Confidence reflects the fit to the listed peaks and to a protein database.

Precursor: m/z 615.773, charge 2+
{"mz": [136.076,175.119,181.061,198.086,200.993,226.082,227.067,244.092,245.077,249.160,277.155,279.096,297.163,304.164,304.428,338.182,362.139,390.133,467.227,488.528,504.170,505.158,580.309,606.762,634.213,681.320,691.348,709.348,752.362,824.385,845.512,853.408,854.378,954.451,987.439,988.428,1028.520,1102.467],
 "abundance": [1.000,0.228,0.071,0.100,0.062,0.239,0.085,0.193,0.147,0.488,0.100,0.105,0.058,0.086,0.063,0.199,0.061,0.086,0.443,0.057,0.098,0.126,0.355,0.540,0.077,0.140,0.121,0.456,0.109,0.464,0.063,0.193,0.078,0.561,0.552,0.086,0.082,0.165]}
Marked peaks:
175.119  y1 +R
304.164  y2 +E
467.227  y3 +Y
580.309  y4 +L
709.348  y5 +E
824.385  y6 +D
987.439  y7 +Y
1102.467  y8 +D
244.092  b2 +QD
691.348  y5-H2O
226.082  b2-H2O
227.067  b2-NH3
390.133  b3-NH3
504.170  b4-H2O
505.158  b4-NH3
606.762  precursor-H2O(2+)
245.077  internal DE
249.160  internal LY-CO
277.155  internal LY
279.096  internal DY
136.076  imm Y
Ranking:
- QDYDELYER (0.90)
PTMs: none
Formula: C53H75N13O21
Theoretical neutral mass: 1229.5200 Da
Explained intensity: 75%
Bond coverage: 8 of 8
Protein's organism: Ramazzottius varieornatus

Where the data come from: The study covers Ramazzottius varieornatus and Hypsibius exemplaris. Recorded for this sample: material: storage cells; treatment: starved 48 h. Enzyme used for proteolysis: trypsin. Fragmentation by HCD; spectra measured on Orbitrap Exploris 480.